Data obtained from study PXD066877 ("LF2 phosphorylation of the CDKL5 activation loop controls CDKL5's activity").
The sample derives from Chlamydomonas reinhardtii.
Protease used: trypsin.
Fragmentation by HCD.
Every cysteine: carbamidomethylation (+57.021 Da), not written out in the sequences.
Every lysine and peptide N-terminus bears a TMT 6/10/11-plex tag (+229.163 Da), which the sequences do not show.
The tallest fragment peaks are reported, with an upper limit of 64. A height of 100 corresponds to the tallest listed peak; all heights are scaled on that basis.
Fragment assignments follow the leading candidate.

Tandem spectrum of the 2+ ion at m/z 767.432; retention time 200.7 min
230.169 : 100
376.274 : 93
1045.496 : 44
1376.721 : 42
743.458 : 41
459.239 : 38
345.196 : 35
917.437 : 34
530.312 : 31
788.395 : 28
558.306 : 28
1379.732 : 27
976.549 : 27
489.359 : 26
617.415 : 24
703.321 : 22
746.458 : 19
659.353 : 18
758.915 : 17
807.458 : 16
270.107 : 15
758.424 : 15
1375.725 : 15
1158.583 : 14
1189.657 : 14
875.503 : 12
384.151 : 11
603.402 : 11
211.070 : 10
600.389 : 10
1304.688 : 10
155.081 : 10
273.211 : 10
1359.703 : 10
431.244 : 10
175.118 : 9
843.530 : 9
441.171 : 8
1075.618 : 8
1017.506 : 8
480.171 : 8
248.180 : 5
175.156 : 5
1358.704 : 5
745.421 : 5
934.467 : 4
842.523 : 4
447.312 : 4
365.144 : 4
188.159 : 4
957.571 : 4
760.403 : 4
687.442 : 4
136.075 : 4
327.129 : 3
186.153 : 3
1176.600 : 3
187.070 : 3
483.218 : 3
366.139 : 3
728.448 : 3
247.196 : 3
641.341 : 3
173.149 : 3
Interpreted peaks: 376.274 -> y1 +K, 489.359 -> y2 +L, 617.415 -> y3 +Q, 746.458 -> y4 +E, 875.503 -> y5 +E, 976.549 -> y6 +T, 1075.618 -> y7 +V, 1189.657 -> y8 +N, 345.196 -> b1 +D, 459.239 -> b2 +N, 558.306 -> b3 +V, 659.353 -> b4 +T, 788.395 -> b5 +E, 917.437 -> b6 +E, 1045.496 -> b7 +Q, 1158.583 -> b8 +L, 600.389 -> y3-NH3, 728.448 -> y4-H2O, 641.341 -> b4-H2O, 431.244 -> a2, 530.312 -> a3, 760.403 -> a5, 1017.506 -> a7, 758.424 -> precursor-H2O++, 758.915 -> precursor-NH3++, 230.169 -> intact tag
Likeliest peptide: DNVTEEQLK, probability 0.99
Modifications: only the fixed ones
Formula: C60[13C]8H114N14[15N]2O23
Calculated mass: 1532.8452 Da
Cleavages seen: 8 of 8
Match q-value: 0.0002
Measured neutral mass: 1532.849 Da
Stretches of unproven order: none